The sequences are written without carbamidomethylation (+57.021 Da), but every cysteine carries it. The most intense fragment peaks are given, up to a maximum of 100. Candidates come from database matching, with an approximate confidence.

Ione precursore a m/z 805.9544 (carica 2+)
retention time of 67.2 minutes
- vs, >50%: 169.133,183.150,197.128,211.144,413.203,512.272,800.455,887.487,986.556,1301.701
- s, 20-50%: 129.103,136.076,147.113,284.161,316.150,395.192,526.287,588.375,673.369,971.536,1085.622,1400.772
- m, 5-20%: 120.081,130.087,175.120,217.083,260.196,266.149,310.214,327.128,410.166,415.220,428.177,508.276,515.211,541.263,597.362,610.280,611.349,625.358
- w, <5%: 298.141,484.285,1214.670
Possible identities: {"IPVSEVVSPDNTLLK": "99%"}
Modifications: none | Molecular formula: C72H123N17O24 | Precursor mass error: +1.0 ppm | Observed mass: 1609.894 Da | Order not shown by the fragments: I1-P2, P9-D10, N11-L13
Identified fragments: 211.144 -> b2; 169.133 -> internal PV-CO; 887.487 -> y8; 413.203 -> internal PVSE; 800.455 -> y7; 986.556 -> y9; 1301.701 -> y12; 197.128 -> internal PV; 183.150 -> a2; 512.272 -> internal PVSEV; 129.103 -> y1-H2O; 284.161 -> internal PVS; 316.150 -> internal VSE; 147.113 -> y1; 1085.622 -> y10; 588.375 -> y5; 526.287 -> b5; 1400.772 -> y13; 428.177 -> internal PDNT; 130.087 -> y1-NH3; 217.083 -> internal SE; 541.263 -> internal PDNTL; 260.196 -> y2; 310.214 -> b3; 625.358 -> b6; 508.276 -> b5-H2O; 266.149 -> internal PVS-H2O; 415.220 -> internal VSEV; 597.362 -> a6; 1214.670 -> y11; 298.141 -> internal VSE-H2O

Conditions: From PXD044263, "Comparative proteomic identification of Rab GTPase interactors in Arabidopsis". The sample derives from Arabidopsis thaliana. Enzyme: trypsin. Measured on Q Exactive.